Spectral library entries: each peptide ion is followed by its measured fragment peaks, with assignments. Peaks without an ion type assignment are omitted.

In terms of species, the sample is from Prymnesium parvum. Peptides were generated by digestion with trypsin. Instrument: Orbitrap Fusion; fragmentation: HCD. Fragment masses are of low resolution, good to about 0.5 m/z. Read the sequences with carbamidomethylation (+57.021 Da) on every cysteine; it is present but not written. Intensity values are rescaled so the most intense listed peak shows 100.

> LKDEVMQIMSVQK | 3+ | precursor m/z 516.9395
mz[129.12] = 81 [y1-H2O]; mz[147.14] = 56 [y1]; mz[242.20] = 20 [b2]; mz[257.17] = 41 [y2-H2O]; mz[275.22] = 49 [y2]
mz[357.28] = 14 [b3]; mz[359.16] = 59 [b6 2+]; mz[374.22] = 26 [y3]; mz[461.28] = 72 [y4]; mz[486.31] = 25 [b4]
mz[585.27] = 53 [b5]; mz[586.37] = 15 [b5 isotope]; mz[592.30] = 100 [y5]; mz[593.34] = 26 [y5 isotope]; mz[705.33] = 62 [y6]
mz[706.46] = 24 [y6 isotope]; mz[716.46] = 20 [b6]; mz[833.46] = 19 [y7]; mz[844.41] = 32 [b7]; mz[845.38] = 14 [b7 isotope]
Match confidence: 99%

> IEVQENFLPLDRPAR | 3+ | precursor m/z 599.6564
mz[175.13] = 15 [y1]; mz[215.17] = 75 [a2]; mz[228.19] = 17 [y2-H2O]; mz[243.15] = 100 [b2]; mz[250.21] = 11 [y4 2+]
mz[326.17] = 5 [y3-NH3]; mz[342.24] = 8 [b3]; mz[343.21] = 16 [y3]; mz[412.76] = 27 [y7 2+]; mz[469.28] = 12 [y8 2+]
mz[482.32] = 13 [y4-NH3]; mz[499.37] = 34 [y4]; mz[500.32] = 4 [y4 isotope]; mz[542.83] = 10 [y9 2+]; mz[664.38] = 58 [y11 2+]
mz[777.98] = 97 [y13 2+]; mz[824.57] = 13 [y7]; mz[842.45] = 27 [y14 2+ or b7-H2O]; mz[920.56] = 4 [y8-NH3]; mz[973.47] = 4 [b8]
Match confidence: 99%

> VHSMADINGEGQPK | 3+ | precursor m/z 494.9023
mz[129.13] = 39 [y1-H2O]; mz[147.13] = 15 [y1]; mz[209.16] = 12 [a2]; mz[226.15] = 19 [y2-H2O]; mz[228.10] = 7 [b4 2+]
mz[237.15] = 63 [b2]; mz[244.20] = 100 [y2]; mz[324.20] = 24 [b3]; mz[355.19] = 7 [y3-NH3]; mz[429.29] = 36 [y4]
mz[430.29] = 10 [y4 isotope]; mz[455.20] = 13 [b4]; mz[526.27] = 14 [b5]; mz[558.32] = 9 [y5]; mz[615.32] = 43 [y6]
mz[616.25] = 7 [y6 isotope]; mz[623.37] = 7 [b6-H2O]; mz[641.29] = 83 [b6]; mz[642.24] = 27 [b6 isotope]; mz[712.34] = 26 [y7-NH3]
mz[713.32] = 11 [y7-NH3 isotope]; mz[729.36] = 21 [y7]; mz[754.39] = 11 [b7]
Match confidence: 99%